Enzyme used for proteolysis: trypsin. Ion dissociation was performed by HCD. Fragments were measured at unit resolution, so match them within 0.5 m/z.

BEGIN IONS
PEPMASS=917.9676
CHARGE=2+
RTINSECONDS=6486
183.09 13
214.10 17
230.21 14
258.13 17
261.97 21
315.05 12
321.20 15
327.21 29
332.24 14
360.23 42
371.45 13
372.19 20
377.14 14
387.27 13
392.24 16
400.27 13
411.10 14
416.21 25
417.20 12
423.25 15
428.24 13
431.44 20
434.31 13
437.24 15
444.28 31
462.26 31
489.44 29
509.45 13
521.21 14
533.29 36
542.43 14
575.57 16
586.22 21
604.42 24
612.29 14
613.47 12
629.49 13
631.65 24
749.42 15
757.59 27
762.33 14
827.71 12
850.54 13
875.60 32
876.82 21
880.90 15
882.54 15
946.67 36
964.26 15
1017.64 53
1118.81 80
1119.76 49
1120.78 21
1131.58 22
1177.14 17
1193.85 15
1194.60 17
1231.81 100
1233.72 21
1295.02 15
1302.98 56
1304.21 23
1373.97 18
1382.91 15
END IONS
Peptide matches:
1) AGFDAAAITAALNDASLSR [0.99]
PTMs: none | Chemical formula: C78H127N23O28 | Monoisotopic mass: 1833.9221 Da | Intensity explained: 43% | Bonds covered: 8 of 18 | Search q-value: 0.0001
Fragment annotation: 1231.81 is y12+, 1118.81 is y11+, 1302.98 is y13+, 1017.64 is y10+, 1119.76 is y11+ isotope, 946.67 is y9+, 533.29 is b6+ or y5+, 875.60 is y8+, 444.28 is b5-H2O+, 462.26 is b5+ or y4+, 604.42 is b7+, 1373.97 is y14+ or b15+, 258.13 is b3-H2O+, 882.54 is y18++, 762.33 is y7+, 509.45 is y10++, 434.31 is a5+